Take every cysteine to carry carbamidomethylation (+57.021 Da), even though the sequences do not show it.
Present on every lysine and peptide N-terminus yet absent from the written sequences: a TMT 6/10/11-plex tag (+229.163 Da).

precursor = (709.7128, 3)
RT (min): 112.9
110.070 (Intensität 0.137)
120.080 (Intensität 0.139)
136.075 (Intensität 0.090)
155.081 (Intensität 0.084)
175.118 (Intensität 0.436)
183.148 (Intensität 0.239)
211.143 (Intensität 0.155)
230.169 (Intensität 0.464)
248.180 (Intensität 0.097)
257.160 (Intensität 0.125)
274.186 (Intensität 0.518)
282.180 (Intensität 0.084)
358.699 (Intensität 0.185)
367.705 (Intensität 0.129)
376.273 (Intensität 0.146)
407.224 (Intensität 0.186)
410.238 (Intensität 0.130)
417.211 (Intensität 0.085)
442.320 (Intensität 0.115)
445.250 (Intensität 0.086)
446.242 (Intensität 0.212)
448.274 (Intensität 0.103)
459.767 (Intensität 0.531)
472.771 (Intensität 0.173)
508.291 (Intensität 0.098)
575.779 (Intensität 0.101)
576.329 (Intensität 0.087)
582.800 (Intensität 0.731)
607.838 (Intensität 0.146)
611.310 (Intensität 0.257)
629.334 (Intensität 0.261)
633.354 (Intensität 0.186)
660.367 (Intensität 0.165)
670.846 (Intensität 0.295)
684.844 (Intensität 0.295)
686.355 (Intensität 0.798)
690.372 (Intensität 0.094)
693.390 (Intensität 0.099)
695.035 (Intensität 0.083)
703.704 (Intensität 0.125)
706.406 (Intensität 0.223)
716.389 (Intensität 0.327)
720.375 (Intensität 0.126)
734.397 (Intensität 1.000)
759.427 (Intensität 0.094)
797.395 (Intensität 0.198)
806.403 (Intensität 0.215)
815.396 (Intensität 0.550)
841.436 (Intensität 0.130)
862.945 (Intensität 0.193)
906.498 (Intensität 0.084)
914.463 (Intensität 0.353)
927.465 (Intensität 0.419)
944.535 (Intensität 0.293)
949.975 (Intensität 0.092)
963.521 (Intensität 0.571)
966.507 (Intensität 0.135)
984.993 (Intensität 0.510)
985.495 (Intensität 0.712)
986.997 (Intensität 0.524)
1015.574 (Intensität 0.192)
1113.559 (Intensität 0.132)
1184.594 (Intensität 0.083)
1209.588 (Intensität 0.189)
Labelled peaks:
| m/z | ion |
|---|---|
| 120.080 | imm F |
| 175.118 | y1 |
| 230.169 | cleaved tag |
| 257.160 | y2-17 |
| 274.186 | y2 |
| 446.242 | b2 |
| 459.767 | b4^2 |
| 582.800 | b6^2 |
| 611.310 | b7^2 |
| 660.367 | y6 |
| 684.844 | b8^2 |
| 703.704 | parent-18^3 |
| 759.427 | y7 |
| 797.395 | b11-18^2 |
| 806.403 | b11^2 |
| 841.436 | y13^2 |
| 862.945 | b12^2 |
| 906.498 | y8 |
| 927.465 | b13^2 |
| 963.521 | y9 |
| 1209.588 | y11 |
Match: TDKDMDGFVSGLEVR - almost certain
Mods: only the fixed ones | Monoisotopic mass: 2126.1083 Da | Intensity explained: 39% | Taxon: Felis catus

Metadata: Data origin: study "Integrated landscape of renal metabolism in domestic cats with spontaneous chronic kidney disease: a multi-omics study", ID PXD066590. Sample organism: Felis catus. The sample: material: kidney cortex. Peptides were produced with trypsin as the protease. Measured on Orbitrap Fusion Lumos.